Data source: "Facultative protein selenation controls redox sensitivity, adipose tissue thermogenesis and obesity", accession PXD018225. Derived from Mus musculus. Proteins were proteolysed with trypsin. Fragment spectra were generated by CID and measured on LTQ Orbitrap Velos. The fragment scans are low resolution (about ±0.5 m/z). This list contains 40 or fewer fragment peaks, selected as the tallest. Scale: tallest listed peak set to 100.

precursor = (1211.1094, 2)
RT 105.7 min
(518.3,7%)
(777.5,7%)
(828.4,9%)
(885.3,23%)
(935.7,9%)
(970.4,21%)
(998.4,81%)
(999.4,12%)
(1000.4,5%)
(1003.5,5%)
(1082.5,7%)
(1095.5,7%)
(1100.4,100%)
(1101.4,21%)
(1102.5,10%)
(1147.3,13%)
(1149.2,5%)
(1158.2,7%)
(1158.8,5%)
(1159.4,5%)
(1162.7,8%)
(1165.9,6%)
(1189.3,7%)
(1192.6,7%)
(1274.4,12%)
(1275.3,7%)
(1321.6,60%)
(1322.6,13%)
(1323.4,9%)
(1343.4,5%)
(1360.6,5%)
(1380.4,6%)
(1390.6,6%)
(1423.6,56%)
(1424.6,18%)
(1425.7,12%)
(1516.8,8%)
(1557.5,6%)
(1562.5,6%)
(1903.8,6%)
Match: [TMT6plex]-C[Nethylmaleimide]AAC[Nethylmaleimide]GLPILPPEGSDETIR
Confidence: 90%
Molecular formula: C102[13C]4H170N25[15N]O34S2
Bond coverage: 8 of 18
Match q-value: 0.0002
Protein match: LIM domain-containing protein 1 (Limd1, Q9QXD8)
Order not shown by the fragments: C1-C4, P11-E12, G13-D15, E16-R19
Fragment assignments: {"y4": 518.3, "y7": 777.5, "b4": 828.4, "b5": 885.3, "a6": 970.4, "b6": 998.4, "b6+i": 999.4, "y9": 1003.5, "y10-18": 1082.5, "b7": 1095.5, "y10": 1100.4, "y10+i": 1101.4, "b9": 1321.6, "b9+i": 1322.6, "a10": 1390.6, "y13": 1423.6, "y13+i": 1424.6, "b15": 1903.8}